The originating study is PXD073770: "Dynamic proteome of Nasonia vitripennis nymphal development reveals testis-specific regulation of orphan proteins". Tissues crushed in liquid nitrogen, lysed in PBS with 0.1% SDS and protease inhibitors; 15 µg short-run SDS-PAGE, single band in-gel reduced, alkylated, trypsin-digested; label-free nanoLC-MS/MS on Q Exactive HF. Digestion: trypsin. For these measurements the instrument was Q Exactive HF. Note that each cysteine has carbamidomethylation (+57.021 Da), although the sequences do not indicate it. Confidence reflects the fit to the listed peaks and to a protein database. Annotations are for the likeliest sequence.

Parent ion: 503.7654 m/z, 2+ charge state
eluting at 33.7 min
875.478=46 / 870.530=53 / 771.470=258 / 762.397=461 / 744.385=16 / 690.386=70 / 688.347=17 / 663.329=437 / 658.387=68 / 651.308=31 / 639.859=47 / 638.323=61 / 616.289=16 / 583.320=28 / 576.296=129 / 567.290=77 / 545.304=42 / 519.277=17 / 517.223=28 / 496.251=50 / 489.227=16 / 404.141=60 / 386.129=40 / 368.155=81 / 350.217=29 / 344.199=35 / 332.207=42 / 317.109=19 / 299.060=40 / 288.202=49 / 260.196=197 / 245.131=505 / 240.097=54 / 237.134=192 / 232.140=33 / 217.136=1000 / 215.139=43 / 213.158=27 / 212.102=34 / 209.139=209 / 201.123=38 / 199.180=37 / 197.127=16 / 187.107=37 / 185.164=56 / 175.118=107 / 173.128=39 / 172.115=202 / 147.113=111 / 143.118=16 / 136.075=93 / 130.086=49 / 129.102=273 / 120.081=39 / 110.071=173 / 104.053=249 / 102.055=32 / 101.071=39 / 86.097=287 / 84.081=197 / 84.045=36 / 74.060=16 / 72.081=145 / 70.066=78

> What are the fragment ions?
m/z 147.11: y1
m/z 260.20: y2
m/z 519.28: y5
m/z 576.30: y6
m/z 663.33: y7
m/z 762.40: y8
m/z 875.48: y9
m/z 245.13: b2
m/z 344.20: b3
m/z 129.10: y1-18
m/z 130.09: y1-17
m/z 744.39: y8-18
m/z 217.14: a2
m/z 185.16: internal-LV-28
m/z 187.11: internal-VS
m/z 213.16: internal-LV
m/z 317.11: internal-GSGD
m/z 72.08: imm V
m/z 84.08: imm K-17
m/z 86.10: imm L/I
m/z 104.05: imm M

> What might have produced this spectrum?
MLVSGSGDIK
Match confidence: firm
Likely also present: HVILLAEGR (2+), giving y1 175.12, y2 232.14, b2 237.13, b3 350.22, y5 545.30, y6 658.39, y7 771.47